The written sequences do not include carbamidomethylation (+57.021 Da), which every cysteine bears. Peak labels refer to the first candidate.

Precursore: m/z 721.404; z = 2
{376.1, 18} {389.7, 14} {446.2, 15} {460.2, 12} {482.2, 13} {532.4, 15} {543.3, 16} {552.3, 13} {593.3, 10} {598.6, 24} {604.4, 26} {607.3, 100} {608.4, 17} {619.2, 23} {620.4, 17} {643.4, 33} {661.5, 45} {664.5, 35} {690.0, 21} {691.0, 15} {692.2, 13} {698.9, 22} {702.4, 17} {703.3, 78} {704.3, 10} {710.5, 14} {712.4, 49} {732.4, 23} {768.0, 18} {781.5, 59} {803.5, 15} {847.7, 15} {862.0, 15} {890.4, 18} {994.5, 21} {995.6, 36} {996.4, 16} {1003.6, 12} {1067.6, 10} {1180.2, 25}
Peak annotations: none
Candidate peptides: unassigned

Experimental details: Sample: Verticillium longisporum. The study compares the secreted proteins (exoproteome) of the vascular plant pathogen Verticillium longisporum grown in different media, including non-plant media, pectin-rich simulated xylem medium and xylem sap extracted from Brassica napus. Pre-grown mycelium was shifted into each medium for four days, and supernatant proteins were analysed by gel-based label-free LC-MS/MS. The sample: strain: Vl43; material: culture supernatant (exoproteome); medium: simulated xylem medium; time: 4 days in test medium after 4 days pre-culture. Cleavage enzyme: trypsin. MS instrument: LTQ Orbitrap Velos | fragmentation: CID. Low-resolution MS/MS; allow 0.5 m/z on fragment masses.